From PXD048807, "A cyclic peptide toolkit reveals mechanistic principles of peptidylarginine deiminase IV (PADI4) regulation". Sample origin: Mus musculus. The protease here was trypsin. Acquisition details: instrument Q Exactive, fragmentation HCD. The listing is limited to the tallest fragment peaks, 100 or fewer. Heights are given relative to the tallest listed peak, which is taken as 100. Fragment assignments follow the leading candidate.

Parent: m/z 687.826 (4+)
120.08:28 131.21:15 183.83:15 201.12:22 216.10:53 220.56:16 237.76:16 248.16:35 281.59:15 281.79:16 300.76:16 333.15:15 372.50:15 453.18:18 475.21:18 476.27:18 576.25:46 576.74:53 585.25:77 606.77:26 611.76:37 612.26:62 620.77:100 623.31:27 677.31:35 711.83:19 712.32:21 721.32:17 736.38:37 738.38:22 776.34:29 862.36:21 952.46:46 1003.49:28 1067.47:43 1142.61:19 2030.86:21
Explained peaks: 248.16 is y2 +TK; 476.27 is y4 +DI; 623.31 is y5 +M[+15.9949]; 736.38 is y6 +L; 952.46 is y8 +SE; 1067.47 is y9 +D; 585.25 is b10 2+; 620.77 is b11 2+ +A; 677.31 is b12 2+ +I; 1003.49 is y9-CH4SO; 576.25 is b10-H2O 2+; 576.74 is b10-NH3 2+; 611.76 is b11-H2O 2+; 612.26 is b11-NH3 2+; 711.83 is b13-H2O 2+; 712.32 is b13-NH3 2+; 776.34 is b14-NH3 2+; 201.12 is int(IS); 216.10 is int(SQ)
Interpretation: QYSHHSSVQDAISQLDSELM[+15.9949]DITK [90%]
Mods: oxidation on M20 | Elemental formula: C115H182N32O44S | Explained intensity: 70% | Bonds covered: 9 of 23 | Protein match: Nuclear pore complex protein Nup155 (Nup155, Q99P88) | Residues: 1164-1187 | Species: Mus musculus | Precursor neutral mass: 2747.275 Da | Order not fixed by the main ion series: Q1-D10, S13-L15, S17-E18, D21-I22, T23-K24